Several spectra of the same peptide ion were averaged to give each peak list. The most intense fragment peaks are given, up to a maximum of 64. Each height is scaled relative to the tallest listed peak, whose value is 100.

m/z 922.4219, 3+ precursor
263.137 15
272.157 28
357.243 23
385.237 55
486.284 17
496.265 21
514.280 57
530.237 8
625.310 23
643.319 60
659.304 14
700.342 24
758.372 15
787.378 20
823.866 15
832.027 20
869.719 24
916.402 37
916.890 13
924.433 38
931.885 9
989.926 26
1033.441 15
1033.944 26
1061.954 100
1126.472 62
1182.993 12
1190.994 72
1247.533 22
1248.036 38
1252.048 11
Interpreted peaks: y20^2+ at 1061.95; y22^2+ at 1190.99; y21^2+ at 1126.47; b6 at 643.32; b5 at 514.28; b4 at 385.24; y23^2+ M+1 at 1248.04; y17^2+ at 916.40; b3 at 272.16; y19^2+ M+1 at 1033.94; y18^2+ at 989.93; b7 at 700.34; y24^3+ at 869.72; a4 at 357.24; b6-H2O at 625.31; y23^2+ at 1247.53; b5-H2O at 496.27; b8 at 787.38; y23^3+ at 832.03; a5 at 486.28; y2 at 263.14; y19^2+ at 1033.44; y6 at 659.30; y17^2+ M+1 at 916.89; b24^2+ at 1252.05
Match: ASLLEEGSFDAAVHGC[Carbamidomethyl]DTVFHTASPF
Chance of being right: 90%
Modified residues: carbamidomethylation on C16; Calculated mass: 2764.2439 Da; Cleavages seen: 10 of 25; Order taken from the database: A1-S2, D10-F20, H21-S24, P25-F26

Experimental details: The sample analysed here came from Zea mays. Dissociation method: CID.